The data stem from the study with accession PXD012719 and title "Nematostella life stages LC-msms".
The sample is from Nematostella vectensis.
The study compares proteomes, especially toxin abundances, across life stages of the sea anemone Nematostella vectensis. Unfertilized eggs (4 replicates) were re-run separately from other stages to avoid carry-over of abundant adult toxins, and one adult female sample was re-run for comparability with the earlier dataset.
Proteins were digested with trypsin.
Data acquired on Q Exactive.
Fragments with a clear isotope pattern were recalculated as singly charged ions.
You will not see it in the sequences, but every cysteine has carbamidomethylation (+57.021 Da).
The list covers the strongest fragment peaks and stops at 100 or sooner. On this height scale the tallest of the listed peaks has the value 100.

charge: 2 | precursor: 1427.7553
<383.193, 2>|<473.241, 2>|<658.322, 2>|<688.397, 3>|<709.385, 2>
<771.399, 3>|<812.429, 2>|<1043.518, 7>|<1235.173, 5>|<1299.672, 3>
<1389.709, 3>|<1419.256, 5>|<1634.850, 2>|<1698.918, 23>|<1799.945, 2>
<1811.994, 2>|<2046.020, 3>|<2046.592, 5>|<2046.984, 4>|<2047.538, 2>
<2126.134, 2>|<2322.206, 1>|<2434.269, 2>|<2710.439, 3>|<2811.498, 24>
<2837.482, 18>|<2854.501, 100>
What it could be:
1) (+43.01)-TLQPFVENALPVIAQQMKDESVVVR, probability 0.35
2) none of these, probability 0.65
Peak annotations: 473.241 (PFVE internal), 658.322 (PFVENA internal), 688.397 (y6), 1043.518 (b9), 1235.173 (y22 2+), 1389.709 (y12), 1419.256 (precursor-NH3 2+), 1698.918 (y15), 1811.994 (y16), 2126.134 (y19), 2710.439 (y24), 2854.501 (precursor)